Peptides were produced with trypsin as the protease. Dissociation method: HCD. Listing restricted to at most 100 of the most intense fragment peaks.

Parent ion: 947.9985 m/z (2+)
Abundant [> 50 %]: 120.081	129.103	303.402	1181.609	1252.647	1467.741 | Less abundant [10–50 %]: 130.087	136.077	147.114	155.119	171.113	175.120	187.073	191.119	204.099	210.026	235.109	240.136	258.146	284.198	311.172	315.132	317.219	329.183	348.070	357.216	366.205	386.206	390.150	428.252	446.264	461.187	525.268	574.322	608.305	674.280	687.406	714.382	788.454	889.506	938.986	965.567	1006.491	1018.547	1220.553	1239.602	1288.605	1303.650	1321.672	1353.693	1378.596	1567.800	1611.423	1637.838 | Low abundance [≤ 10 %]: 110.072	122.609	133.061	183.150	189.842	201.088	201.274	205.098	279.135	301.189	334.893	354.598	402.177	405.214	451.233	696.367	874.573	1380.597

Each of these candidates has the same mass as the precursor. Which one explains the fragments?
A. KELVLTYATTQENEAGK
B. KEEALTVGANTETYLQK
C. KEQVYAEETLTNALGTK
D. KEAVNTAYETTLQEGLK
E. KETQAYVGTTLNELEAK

(D)
Count of matched b and y ions: 3 for A, 3 for B, 4 for C, 19 for D and 4 for E.

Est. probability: 0.99
Matched peaks: 129.10: y1-H2O+ | 1181.61: y10+ | 1467.74: y13+ | 1252.65: y11+ | 317.22: y3+ | 1018.55: y9+ | 428.25: b4+ | 446.26: y4+ | 1353.69: y12+ | 240.14: b2-H2O+ | 147.11: y1+ | 889.51: y8+ | 329.18: b3+ | 258.15: b2+ | 714.38: b7+ | 1637.84: y15+ | 574.32: y5+ | 788.45: y7+ | 938.99: p-H2O++ | 687.41: y6+ | 136.08: imm. Y | 171.11: int(AV) | 235.11: int(AY) | 1006.49: b9+ | 130.09: y1-NH3+ | 311.17: b3-H2O+ | 187.07: int(EG) | 1321.67: b12+ | 525.27: b5-NH3+ | 1303.65: b12-H2O+ | 315.13: int(QEG) | 386.21: int(AVNT) | 696.37: b7-H2O+ | 301.19: a3+ | 201.09: int(EA)